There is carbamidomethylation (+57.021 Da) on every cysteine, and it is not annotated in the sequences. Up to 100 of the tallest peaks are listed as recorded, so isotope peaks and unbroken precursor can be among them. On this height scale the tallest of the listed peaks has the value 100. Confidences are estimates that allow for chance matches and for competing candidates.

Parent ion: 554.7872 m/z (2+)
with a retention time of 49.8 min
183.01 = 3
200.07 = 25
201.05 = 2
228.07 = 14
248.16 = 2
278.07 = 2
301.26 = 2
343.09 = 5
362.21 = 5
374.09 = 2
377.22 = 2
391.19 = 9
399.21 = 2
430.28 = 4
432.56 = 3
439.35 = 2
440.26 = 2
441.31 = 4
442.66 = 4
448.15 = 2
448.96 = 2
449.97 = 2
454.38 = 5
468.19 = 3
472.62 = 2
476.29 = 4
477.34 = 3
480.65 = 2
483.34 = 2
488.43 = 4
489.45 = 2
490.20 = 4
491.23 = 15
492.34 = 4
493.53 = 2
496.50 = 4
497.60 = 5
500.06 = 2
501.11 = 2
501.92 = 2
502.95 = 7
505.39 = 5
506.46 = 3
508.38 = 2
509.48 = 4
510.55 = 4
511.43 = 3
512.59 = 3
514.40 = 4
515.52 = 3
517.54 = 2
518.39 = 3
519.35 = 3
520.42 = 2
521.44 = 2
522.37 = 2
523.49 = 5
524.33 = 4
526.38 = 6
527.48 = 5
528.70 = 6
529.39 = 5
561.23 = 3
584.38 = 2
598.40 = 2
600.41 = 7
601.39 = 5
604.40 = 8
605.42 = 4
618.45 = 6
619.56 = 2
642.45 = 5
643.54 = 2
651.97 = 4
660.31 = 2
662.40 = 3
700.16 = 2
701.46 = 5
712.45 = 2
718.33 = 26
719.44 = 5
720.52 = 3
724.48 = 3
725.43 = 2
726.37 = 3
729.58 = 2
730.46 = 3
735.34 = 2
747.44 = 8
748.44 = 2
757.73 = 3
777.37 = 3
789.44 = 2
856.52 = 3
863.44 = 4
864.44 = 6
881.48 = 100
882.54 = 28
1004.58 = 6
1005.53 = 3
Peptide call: NIYNLENTK
Reliability: secure
Lower-ranked matches: none close
Monoisotopic mass: 1107.5560 Da
Intensity explained: 51%
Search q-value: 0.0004
Residues the ladder does not order: N1-I2, T8-K9
Annotation:
- y7, 881.48
- y7 iso1, 882.54
- y6, 718.33
- a2, 200.07
- y4, 491.23
- b2, 228.07
- b3, 391.19
- y5, 604.40
- b6, 747.44
- b5-H2O, 600.41
- y7-NH3, 864.44
- y3, 362.21
- y4 iso1, 492.34
- y5 iso1, 605.42
- y7-H2O, 863.44
- b6-NH3, 730.46
- b6 iso1, 748.44
- y2, 248.16

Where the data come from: Species in the dataset: Mesomycoplasma hyopneumoniae 232 and Mycoplasma feriruminatoris. Experimental condition: strain: 232; material: cells; medium: Hayflick medium without glucose with 0.5% sodium pyruvate; time: 48 h growth. enzyme=trypsin. Data were collected with CID fragmentation on LTQ Orbitrap Velos. The fragment scans are low resolution (about ±0.5 m/z).